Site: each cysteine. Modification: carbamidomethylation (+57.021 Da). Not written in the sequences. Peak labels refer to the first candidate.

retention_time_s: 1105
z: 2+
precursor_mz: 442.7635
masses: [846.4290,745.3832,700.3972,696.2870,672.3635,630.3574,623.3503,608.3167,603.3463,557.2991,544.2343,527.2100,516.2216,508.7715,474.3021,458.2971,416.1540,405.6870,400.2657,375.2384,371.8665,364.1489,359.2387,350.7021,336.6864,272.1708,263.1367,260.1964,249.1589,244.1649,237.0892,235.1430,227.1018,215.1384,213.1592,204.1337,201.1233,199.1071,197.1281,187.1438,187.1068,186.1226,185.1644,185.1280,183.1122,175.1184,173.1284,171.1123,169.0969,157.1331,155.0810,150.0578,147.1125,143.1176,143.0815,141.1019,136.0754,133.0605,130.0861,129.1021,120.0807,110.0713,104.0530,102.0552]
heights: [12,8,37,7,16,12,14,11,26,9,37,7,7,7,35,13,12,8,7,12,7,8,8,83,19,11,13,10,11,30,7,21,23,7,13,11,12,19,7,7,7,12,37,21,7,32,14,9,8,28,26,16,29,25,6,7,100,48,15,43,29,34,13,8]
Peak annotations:
175.1184,y1 +R
375.2384,y3 +LS
474.3021,y4 +V
603.3463,y5 +E
700.3972,y6 +P
350.7021,y6++
185.1280,b2 +IA
157.1331,a2
102.0552,Imm-E
Match: IAPEVLSR (98%)
Modified residues: none; Precursor error: -0.3 ppm; Share of listed intensity explained: 24%; Bonds covered: 5 of 7; Residues the ladder does not order: I1-A2, L6-S7

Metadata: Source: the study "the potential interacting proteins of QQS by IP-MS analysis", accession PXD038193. Sample: Arabidopsis thaliana. Proteins were proteolysed with trypsin. The peptide ions were fragmented by HCD; the mass spectrometer was LTQ.